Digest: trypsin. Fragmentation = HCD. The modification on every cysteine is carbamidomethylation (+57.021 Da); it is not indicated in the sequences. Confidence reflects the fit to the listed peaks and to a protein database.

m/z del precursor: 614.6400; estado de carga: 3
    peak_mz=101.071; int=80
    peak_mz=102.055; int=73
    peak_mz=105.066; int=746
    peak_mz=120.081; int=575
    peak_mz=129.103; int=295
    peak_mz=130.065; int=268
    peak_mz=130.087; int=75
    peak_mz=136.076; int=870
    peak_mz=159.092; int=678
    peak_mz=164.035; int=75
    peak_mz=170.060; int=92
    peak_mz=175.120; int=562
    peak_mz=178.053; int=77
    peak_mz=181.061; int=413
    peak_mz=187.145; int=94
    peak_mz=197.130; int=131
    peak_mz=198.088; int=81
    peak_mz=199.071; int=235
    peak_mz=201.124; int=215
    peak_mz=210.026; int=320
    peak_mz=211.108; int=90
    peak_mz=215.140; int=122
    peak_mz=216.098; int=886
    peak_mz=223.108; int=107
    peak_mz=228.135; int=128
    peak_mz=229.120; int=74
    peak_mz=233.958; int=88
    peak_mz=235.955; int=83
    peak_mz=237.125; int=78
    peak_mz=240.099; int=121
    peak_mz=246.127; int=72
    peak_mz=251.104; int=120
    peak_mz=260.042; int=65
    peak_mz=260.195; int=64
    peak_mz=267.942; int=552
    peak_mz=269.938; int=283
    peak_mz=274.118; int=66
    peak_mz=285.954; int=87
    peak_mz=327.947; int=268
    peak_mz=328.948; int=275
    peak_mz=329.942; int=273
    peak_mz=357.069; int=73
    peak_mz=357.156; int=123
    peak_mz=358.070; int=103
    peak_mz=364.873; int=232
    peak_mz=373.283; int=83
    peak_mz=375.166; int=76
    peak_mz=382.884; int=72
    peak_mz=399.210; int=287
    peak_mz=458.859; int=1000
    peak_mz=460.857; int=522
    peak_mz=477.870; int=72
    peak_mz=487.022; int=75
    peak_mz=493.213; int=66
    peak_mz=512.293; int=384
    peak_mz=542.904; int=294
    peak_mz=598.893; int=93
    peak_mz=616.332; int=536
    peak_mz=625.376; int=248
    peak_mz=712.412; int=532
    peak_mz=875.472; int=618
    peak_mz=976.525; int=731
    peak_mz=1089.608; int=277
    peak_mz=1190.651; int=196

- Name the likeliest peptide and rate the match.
  1. SQYSWTITYSLLSHR (confidence 90%)

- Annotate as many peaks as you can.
  216.098 = b2; 136.076 = Y immonium; 976.525 = y8; 159.092 = W immonium; 875.472 = y7; 175.120 = y1; 712.412 = y6; 512.293 = y4; 399.210 = y3; 1089.608 = y9; 625.376 = y5; 199.071 = b2-NH3; 1190.651 = y10; 357.156 = internal-SWT-H2O; 198.088 = b2-H2O; 101.071 = Q immonium; 375.166 = internal-SWT

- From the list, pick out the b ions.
  b2.

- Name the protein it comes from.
  Cilia- and flagella-associated protein 65 (CFAP65, Q6ZU64), residues 1072 to 1086.

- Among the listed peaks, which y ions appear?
  y1, y3, y4, y5, y6, y7, y8, y9 and y10.